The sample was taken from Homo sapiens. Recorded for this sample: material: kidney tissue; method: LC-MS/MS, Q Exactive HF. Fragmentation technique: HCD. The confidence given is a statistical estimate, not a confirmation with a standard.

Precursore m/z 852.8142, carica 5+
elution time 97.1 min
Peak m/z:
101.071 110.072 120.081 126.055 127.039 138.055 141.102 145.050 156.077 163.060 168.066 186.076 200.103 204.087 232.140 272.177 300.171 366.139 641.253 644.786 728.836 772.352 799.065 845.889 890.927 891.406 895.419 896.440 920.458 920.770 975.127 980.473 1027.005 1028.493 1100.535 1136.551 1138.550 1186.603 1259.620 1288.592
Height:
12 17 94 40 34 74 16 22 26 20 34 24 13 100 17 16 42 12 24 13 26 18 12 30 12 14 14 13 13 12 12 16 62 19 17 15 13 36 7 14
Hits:
* YLQTIVQHHLEPTTFEDFAAQVFSPAPYHHLPSDADH as its M+1 isotope (90%)
Modifications: none | Chemical formula: C196H276N50O58 | Calculated monoisotopic mass: 4258.0185 Da | Explained intensity: 36% | Protein match: Ral GTPase-activating protein subunit alpha-1 (RALGAPA1, Q6GYQ0) | Position in protein: 2000-2036 | Species: Homo sapiens | Neutral mass: 4259.035 Da (M+1 peak)
Annotation: 156.077 y1; 641.253 y6; 891.406 y8; 644.786 y11++; 728.836 y13++; 772.352 y14++; 845.889 y15++; 895.419 y16++; 1027.005 b17++; 1100.535 b18++; 101.071 Imm-Q; 110.072 Imm-H; 120.081 Imm-F